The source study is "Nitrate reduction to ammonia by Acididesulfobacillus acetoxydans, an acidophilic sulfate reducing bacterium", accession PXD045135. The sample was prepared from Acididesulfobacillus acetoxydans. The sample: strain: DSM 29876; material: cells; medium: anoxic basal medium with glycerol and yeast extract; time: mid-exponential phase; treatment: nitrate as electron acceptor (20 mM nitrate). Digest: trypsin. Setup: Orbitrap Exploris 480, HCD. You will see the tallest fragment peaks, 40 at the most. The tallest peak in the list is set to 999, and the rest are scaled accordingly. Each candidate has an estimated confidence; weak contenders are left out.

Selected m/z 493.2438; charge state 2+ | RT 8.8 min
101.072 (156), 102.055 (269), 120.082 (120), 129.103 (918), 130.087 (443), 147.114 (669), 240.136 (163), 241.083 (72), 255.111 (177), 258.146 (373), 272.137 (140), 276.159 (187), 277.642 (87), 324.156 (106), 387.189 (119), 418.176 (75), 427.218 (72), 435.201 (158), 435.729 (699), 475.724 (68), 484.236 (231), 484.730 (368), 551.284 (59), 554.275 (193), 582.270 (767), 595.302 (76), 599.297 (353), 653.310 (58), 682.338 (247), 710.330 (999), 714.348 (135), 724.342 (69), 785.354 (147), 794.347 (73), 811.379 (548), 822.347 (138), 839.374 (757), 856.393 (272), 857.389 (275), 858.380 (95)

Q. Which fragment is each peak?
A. 147.11 [y1]; 276.16 [y2]; 551.28 [y4]; 714.35 [y5]; 435.73 [y6²⁺]; 272.14 [b2]; 435.20 [b3]; 582.27 [b4]; 710.33 [b5]; 839.37 [b6]; 129.10 [y1-H2O]; 130.09 [y1-NH3]; 258.15 [y2-H2O]; 387.19 [y3-NH3]; 427.22 [y6-NH3²⁺]; 255.11 [b2-NH3]; 418.18 [b3-NH3]; 822.35 [b6-NH3]; 554.28 [a4]; 682.34 [a5]; 811.38 [a6]; 484.24 [p-H2O²⁺]; 484.73 [p-NH3²⁺]; 595.30 [int RYFQ]; 101.07 [imm Q]; 102.06 [imm E]; 120.08 [imm F]

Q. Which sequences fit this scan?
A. DRYFQEK
Confidence in the match: 99%

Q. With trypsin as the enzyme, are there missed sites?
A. Yes: after R2 (1 in all).

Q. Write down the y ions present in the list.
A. y1, y2, y4, y5 and y6.

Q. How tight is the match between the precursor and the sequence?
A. Calc. m/z 493.2405, error +6.6 ppm.

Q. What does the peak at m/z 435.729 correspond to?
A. m/z 435.729 corresponds to y6²⁺, i.e. the last 6 residues (RYFQEK), charge 2+.